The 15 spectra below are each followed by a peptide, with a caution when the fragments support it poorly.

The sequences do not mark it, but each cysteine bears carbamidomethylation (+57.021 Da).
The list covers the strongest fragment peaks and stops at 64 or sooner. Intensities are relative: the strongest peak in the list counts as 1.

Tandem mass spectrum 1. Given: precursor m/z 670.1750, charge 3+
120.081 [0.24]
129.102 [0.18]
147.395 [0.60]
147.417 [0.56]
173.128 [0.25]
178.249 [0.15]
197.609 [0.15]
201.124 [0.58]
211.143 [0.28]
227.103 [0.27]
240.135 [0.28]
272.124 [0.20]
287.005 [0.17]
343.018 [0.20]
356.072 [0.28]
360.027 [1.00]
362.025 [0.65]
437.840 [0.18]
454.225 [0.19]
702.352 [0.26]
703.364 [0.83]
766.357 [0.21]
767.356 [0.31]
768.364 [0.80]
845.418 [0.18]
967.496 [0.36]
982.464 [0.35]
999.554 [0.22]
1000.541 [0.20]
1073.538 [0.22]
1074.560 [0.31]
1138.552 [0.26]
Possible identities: unassigned

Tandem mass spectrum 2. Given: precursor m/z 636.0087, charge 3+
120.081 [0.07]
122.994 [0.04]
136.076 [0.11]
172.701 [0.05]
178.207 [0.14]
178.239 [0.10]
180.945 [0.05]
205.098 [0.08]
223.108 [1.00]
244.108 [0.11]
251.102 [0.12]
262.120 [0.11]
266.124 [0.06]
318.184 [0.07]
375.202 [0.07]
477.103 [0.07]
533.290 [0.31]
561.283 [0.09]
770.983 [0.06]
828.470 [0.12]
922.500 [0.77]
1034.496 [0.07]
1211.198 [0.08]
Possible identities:
1. SYELIIHQPPASYFLK (60%)
2. other (40%)
Fragment matches:
120.081 [0.07] (immonium F)
122.994 [0.04] (unassigned)
136.076 [0.11] (immonium Y)
172.701 [0.05] (unassigned)
178.207 [0.14] (unassigned)
178.239 [0.10] (unassigned)
180.945 [0.05] (unassigned)
205.098 [0.08] (unassigned)
223.108 [1.00] (a(2))
244.108 [0.11] (unassigned)
251.102 [0.12] (b(2))
262.120 [0.11] (unassigned)
266.124 [0.06] (int HQ)
318.184 [0.07] (unassigned)
375.202 [0.07] (unassigned)
477.103 [0.07] (unassigned)
533.290 [0.31] (unassigned)
561.283 [0.09] (unassigned)
770.983 [0.06] (unassigned)
828.470 [0.12] (y(14)^2)
922.500 [0.77] (y(8))
1034.496 [0.07] (unassigned)
1211.198 [0.08] (unassigned)

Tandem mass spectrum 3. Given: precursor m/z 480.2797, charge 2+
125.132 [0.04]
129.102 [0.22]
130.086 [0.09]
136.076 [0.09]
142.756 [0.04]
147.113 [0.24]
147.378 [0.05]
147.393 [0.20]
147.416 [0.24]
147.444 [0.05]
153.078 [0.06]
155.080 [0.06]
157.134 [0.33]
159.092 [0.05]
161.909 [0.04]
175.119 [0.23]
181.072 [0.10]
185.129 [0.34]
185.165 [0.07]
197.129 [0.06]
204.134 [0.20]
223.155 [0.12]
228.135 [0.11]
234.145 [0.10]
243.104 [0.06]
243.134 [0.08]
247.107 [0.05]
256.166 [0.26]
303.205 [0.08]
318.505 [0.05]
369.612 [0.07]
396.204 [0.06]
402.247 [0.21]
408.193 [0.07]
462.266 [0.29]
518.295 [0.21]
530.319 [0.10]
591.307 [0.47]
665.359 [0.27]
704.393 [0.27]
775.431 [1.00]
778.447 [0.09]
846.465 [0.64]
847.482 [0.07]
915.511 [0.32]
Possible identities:
1. IAALESSLR (98%)
Molecular formula: C41H74N12O14
Monoisotopic mass: 958.5447 Da
Cleavages seen: 6 of 8
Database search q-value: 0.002
From protein: Gem-associated protein 8-like (LOC113497572, A0A7E5VXF8)
Fragment matches:
125.132 [0.04] (unassigned)
129.102 [0.22] (unassigned)
130.086 [0.09] (unassigned)
136.076 [0.09] (unassigned)
142.756 [0.04] (unassigned)
147.113 [0.24] (unassigned)
147.378 [0.05] (unassigned)
147.393 [0.20] (unassigned)
147.416 [0.24] (unassigned)
147.444 [0.05] (unassigned)
153.078 [0.06] (unassigned)
155.080 [0.06] (unassigned)
157.134 [0.33] (a(2))
159.092 [0.05] (unassigned)
161.909 [0.04] (unassigned)
175.119 [0.23] (y(1))
181.072 [0.10] (unassigned)
185.129 [0.34] (b(2))
185.165 [0.07] (unassigned)
197.129 [0.06] (unassigned)
204.134 [0.20] (unassigned)
223.155 [0.12] (unassigned)
228.135 [0.11] (unassigned)
234.145 [0.10] (unassigned)
243.104 [0.06] (unassigned)
243.134 [0.08] (int LE)
247.107 [0.05] (unassigned)
256.166 [0.26] (b(3))
303.205 [0.08] (unassigned)
318.505 [0.05] (unassigned)
369.612 [0.07] (unassigned)
396.204 [0.06] (unassigned)
402.247 [0.21] (unassigned)
408.193 [0.07] (unassigned)
462.266 [0.29] (y(4))
518.295 [0.21] (unassigned)
530.319 [0.10] (unassigned)
591.307 [0.47] (y(5))
665.359 [0.27] (unassigned)
704.393 [0.27] (y(6))
775.431 [1.00] (y(7))
778.447 [0.09] (unassigned)
846.465 [0.64] (y(8))
847.482 [0.07] (unassigned)
915.511 [0.32] (unassigned)

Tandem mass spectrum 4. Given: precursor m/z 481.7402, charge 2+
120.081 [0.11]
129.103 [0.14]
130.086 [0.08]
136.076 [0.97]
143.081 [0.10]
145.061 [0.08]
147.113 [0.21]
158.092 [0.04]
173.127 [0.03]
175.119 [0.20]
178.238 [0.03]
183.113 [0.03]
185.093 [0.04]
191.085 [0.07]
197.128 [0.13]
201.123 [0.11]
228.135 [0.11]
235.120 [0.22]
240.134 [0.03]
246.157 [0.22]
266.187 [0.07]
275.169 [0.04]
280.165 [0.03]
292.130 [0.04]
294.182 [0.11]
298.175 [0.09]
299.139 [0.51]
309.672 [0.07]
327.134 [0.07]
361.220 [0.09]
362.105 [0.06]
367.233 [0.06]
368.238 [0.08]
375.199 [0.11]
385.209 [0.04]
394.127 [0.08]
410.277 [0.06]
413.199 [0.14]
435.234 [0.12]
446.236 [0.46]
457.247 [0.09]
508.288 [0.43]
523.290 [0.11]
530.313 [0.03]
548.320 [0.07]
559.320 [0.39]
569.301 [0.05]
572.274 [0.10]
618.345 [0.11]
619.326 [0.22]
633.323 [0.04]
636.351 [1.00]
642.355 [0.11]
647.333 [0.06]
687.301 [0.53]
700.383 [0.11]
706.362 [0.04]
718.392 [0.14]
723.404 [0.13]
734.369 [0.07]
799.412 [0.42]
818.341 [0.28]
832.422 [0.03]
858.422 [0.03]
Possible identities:
1. YYQFSVR (85%)
2. other (15%)
Molecular formula: C46H63N11O12
Monoisotopic mass: 961.4658 Da
Cleavages seen: 5 of 6
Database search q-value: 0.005
From protein: Hemolin (LOC113508005, A0A7E5X0Q0)
Fragment matches:
120.081 [0.11] (immonium F)
129.103 [0.14] (unassigned)
130.086 [0.08] (unassigned)
136.076 [0.97] (immonium Y)
143.081 [0.10] (unassigned)
145.061 [0.08] (unassigned)
147.113 [0.21] (unassigned)
158.092 [0.04] (y(1)-NH3)
173.127 [0.03] (unassigned)
175.119 [0.20] (y(1))
178.238 [0.03] (unassigned)
183.113 [0.03] (unassigned)
185.093 [0.04] (unassigned)
191.085 [0.07] (unassigned)
197.128 [0.13] (unassigned)
201.123 [0.11] (unassigned)
228.135 [0.11] (unassigned)
235.120 [0.22] (unassigned)
240.134 [0.03] (unassigned)
246.157 [0.22] (unassigned)
266.187 [0.07] (unassigned)
275.169 [0.04] (unassigned)
280.165 [0.03] (unassigned)
292.130 [0.04] (int YQ)
294.182 [0.11] (unassigned)
298.175 [0.09] (unassigned)
299.139 [0.51] (a(2))
309.672 [0.07] (y(5)-H2O^2)
327.134 [0.07] (b(2))
361.220 [0.09] (y(3))
362.105 [0.06] (unassigned)
367.233 [0.06] (unassigned)
368.238 [0.08] (unassigned)
375.199 [0.11] (unassigned)
385.209 [0.04] (unassigned)
394.127 [0.08] (unassigned)
410.277 [0.06] (unassigned)
413.199 [0.14] (unassigned)
435.234 [0.12] (unassigned)
446.236 [0.46] (unassigned)
457.247 [0.09] (unassigned)
508.288 [0.43] (y(4))
523.290 [0.11] (unassigned)
530.313 [0.03] (unassigned)
548.320 [0.07] (unassigned)
559.320 [0.39] (unassigned)
569.301 [0.05] (unassigned)
572.274 [0.10] (unassigned)
618.345 [0.11] (unassigned)
619.326 [0.22] (y(5)-NH3)
633.323 [0.04] (unassigned)
636.351 [1.00] (y(5))
642.355 [0.11] (unassigned)
647.333 [0.06] (unassigned)
687.301 [0.53] (unassigned)
700.383 [0.11] (unassigned)
706.362 [0.04] (unassigned)
718.392 [0.14] (unassigned)
723.404 [0.13] (unassigned)
734.369 [0.07] (unassigned)
799.412 [0.42] (y(6))
818.341 [0.28] (unassigned)
832.422 [0.03] (unassigned)
858.422 [0.03] (unassigned)

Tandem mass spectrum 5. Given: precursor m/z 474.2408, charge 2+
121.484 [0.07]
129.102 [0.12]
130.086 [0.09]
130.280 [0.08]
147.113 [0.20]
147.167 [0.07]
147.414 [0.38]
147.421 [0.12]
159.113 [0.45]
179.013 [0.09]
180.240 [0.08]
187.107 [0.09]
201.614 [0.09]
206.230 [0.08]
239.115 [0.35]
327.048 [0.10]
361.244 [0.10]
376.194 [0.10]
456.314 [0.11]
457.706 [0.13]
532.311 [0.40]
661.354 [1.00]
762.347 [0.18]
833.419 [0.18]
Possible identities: no reliable match

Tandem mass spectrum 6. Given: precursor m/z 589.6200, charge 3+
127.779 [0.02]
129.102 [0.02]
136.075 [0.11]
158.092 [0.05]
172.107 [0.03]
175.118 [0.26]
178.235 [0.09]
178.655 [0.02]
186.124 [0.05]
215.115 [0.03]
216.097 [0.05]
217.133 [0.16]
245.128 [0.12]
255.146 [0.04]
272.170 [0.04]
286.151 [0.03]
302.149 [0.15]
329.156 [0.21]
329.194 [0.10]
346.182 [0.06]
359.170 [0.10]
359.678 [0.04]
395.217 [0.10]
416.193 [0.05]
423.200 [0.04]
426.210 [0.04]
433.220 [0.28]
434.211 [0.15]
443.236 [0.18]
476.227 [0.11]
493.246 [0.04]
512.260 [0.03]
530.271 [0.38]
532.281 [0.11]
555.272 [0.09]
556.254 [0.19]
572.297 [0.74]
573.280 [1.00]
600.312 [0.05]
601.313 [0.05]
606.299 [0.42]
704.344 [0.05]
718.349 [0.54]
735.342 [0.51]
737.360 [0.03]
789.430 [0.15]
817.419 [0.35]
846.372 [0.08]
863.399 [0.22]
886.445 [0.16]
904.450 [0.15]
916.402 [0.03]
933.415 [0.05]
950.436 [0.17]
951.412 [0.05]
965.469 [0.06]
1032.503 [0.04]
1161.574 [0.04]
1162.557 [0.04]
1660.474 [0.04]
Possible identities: none found

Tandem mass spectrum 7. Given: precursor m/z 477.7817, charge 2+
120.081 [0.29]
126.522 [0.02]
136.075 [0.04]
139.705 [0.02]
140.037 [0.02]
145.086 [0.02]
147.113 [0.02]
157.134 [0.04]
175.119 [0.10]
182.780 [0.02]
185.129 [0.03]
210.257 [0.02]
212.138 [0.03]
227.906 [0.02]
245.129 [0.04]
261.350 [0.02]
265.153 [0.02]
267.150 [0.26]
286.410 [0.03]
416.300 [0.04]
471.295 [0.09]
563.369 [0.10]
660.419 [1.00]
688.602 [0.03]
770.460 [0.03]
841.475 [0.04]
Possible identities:
1. FFPFLKR (70%)
2. other (30%)
Fragment matches:
120.081 [0.29] (immonium F)
126.522 [0.02] (unassigned)
136.075 [0.04] (unassigned)
139.705 [0.02] (unassigned)
140.037 [0.02] (unassigned)
145.086 [0.02] (unassigned)
147.113 [0.02] (unassigned)
157.134 [0.04] (unassigned)
175.119 [0.10] (y(1))
182.780 [0.02] (unassigned)
185.129 [0.03] (unassigned)
210.257 [0.02] (unassigned)
212.138 [0.03] (unassigned)
227.906 [0.02] (unassigned)
245.129 [0.04] (int FP)
261.350 [0.02] (unassigned)
265.153 [0.02] (unassigned)
267.150 [0.26] (a(2))
286.410 [0.03] (unassigned)
416.300 [0.04] (y(3))
471.295 [0.09] (unassigned)
563.369 [0.10] (y(4))
660.419 [1.00] (y(5))
688.602 [0.03] (unassigned)
770.460 [0.03] (unassigned)
841.475 [0.04] (unassigned)

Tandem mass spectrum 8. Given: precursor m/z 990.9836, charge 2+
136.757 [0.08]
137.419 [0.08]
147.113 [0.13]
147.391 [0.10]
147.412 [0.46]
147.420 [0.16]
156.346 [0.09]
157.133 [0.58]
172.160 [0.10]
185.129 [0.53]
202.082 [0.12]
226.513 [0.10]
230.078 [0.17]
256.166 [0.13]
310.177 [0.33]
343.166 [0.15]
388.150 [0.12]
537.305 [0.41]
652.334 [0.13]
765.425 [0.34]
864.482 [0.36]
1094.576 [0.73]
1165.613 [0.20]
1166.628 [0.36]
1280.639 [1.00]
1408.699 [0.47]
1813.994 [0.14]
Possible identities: none found

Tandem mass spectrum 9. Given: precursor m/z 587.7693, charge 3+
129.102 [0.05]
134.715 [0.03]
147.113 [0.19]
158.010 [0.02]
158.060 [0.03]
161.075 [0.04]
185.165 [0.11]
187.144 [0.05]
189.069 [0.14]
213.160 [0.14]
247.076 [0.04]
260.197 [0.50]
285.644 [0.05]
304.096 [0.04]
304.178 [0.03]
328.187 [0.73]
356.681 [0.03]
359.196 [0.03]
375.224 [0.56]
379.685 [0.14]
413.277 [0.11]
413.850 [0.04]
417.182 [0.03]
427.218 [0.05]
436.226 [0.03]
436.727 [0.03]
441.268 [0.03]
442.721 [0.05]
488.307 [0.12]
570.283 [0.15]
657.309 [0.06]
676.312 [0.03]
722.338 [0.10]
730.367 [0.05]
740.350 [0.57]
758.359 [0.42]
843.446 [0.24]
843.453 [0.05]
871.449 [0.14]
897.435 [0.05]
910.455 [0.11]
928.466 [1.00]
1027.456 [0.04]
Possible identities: unidentified

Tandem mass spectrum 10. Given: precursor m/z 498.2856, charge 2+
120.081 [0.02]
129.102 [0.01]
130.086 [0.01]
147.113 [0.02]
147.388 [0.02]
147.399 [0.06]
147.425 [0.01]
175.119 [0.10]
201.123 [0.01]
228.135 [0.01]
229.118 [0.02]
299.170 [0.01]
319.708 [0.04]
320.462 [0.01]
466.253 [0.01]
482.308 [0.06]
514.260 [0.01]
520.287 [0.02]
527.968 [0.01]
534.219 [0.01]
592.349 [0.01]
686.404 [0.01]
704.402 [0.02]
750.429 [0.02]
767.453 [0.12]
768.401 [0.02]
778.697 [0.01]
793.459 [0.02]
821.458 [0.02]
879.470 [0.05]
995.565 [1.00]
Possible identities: not identified

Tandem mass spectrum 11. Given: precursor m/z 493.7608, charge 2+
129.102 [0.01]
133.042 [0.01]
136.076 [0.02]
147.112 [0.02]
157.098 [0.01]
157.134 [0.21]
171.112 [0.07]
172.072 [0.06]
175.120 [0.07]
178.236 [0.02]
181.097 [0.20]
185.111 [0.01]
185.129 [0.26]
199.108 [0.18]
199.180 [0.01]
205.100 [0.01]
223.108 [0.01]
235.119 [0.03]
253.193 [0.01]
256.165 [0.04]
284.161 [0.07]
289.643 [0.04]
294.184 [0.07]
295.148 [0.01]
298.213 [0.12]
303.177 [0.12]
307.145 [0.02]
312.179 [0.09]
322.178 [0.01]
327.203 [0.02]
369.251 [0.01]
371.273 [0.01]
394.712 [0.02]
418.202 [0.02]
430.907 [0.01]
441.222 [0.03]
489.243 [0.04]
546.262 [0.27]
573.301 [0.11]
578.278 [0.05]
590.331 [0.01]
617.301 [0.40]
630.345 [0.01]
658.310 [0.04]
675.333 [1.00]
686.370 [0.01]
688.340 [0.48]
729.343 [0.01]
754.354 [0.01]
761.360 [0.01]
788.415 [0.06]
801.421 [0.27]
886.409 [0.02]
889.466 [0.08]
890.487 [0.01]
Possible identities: unidentified

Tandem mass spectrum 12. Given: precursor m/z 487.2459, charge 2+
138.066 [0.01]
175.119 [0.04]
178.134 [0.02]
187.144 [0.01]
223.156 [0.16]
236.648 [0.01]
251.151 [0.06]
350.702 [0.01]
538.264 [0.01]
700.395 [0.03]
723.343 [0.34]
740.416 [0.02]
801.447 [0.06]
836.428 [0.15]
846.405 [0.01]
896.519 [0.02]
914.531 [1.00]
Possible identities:
1. HIGQFSER (90%)
Molecular formula: C42H64N14O13
Monoisotopic mass: 972.4777 Da
Cleavages seen: 4 of 7
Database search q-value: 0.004
Fragment matches:
138.066 [0.01] (unassigned)
175.119 [0.04] (y(1))
178.134 [0.02] (unassigned)
187.144 [0.01] (unassigned)
223.156 [0.16] (a(2))
236.648 [0.01] (unassigned)
251.151 [0.06] (b(2))
350.702 [0.01] (unassigned)
538.264 [0.01] (y(4))
700.395 [0.03] (unassigned)
723.343 [0.34] (y(6))
740.416 [0.02] (unassigned)
801.447 [0.06] (unassigned)
836.428 [0.15] (y(7))
846.405 [0.01] (unassigned)
896.519 [0.02] (unassigned)
914.531 [1.00] (unassigned)

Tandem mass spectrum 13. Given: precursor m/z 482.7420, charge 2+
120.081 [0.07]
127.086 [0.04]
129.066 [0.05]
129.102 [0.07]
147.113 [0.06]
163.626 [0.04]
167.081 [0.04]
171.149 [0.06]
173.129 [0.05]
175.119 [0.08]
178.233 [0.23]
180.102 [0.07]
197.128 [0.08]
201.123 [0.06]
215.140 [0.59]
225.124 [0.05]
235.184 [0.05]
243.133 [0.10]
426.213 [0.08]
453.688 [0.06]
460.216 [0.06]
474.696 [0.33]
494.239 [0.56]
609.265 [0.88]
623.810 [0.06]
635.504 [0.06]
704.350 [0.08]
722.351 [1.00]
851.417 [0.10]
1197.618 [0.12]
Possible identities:
1. EIIDSMTR (80%)
2. other (20%)
Fragment matches:
120.081 [0.07] (unassigned)
127.086 [0.04] (unassigned)
129.066 [0.05] (unassigned)
129.102 [0.07] (unassigned)
147.113 [0.06] (unassigned)
163.626 [0.04] (unassigned)
167.081 [0.04] (unassigned)
171.149 [0.06] (unassigned)
173.129 [0.05] (unassigned)
175.119 [0.08] (y(1))
178.233 [0.23] (unassigned)
180.102 [0.07] (unassigned)
197.128 [0.08] (unassigned)
201.123 [0.06] (unassigned)
215.140 [0.59] (a(2))
225.124 [0.05] (b(2)-H2O)
235.184 [0.05] (unassigned)
243.133 [0.10] (b(2))
426.213 [0.08] (unassigned)
453.688 [0.06] (unassigned)
460.216 [0.06] (unassigned)
474.696 [0.33] (unassigned)
494.239 [0.56] (y(4))
609.265 [0.88] (y(5))
623.810 [0.06] (unassigned)
635.504 [0.06] (unassigned)
704.350 [0.08] (unassigned)
722.351 [1.00] (y(6))
851.417 [0.10] (unassigned)
1197.618 [0.12] (unassigned)

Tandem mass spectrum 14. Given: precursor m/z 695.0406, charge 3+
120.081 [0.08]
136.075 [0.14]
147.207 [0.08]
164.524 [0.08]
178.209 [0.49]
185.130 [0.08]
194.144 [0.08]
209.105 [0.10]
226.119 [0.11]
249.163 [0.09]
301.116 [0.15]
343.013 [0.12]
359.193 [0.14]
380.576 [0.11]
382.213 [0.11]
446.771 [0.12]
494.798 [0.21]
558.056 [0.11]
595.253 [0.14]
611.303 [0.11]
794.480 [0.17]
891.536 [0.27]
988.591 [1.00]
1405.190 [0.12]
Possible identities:
1. NGQLAPDPSLTPPPPKLPDK picked at isotope +1 (35%)
2. other (65%)
Fragment matches:
120.081 [0.08] (unassigned)
136.075 [0.14] (unassigned)
147.207 [0.08] (unassigned)
164.524 [0.08] (unassigned)
178.209 [0.49] (unassigned)
185.130 [0.08] (int LA)
194.144 [0.08] (unassigned)
209.105 [0.10] (unassigned)
226.119 [0.11] (unassigned)
249.163 [0.09] (unassigned)
301.116 [0.15] (unassigned)
343.013 [0.12] (unassigned)
359.193 [0.14] (y(3))
380.576 [0.11] (unassigned)
382.213 [0.11] (unassigned)
446.771 [0.12] (unassigned)
494.798 [0.21] (y(9)^2)
558.056 [0.11] (unassigned)
595.253 [0.14] (unassigned)
611.303 [0.11] (int PDPSLT)
794.480 [0.17] (y(7))
891.536 [0.27] (y(8))
988.591 [1.00] (y(9))
1405.190 [0.12] (unassigned)

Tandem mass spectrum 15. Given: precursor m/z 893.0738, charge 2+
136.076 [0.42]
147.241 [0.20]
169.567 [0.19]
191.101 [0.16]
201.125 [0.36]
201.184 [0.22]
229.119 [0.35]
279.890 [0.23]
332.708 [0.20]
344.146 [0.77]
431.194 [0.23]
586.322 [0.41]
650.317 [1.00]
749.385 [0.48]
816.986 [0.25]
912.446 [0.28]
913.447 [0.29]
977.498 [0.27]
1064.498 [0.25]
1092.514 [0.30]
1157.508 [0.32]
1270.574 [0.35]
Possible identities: no reliable match

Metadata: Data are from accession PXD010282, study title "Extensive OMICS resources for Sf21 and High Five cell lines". The study covers Spodoptera frugiperda and Trichoplusia ni. The protease used was trypsin. Peaks come from MaxQuant's processed lists, in which most multiply charged fragments are given as 1+.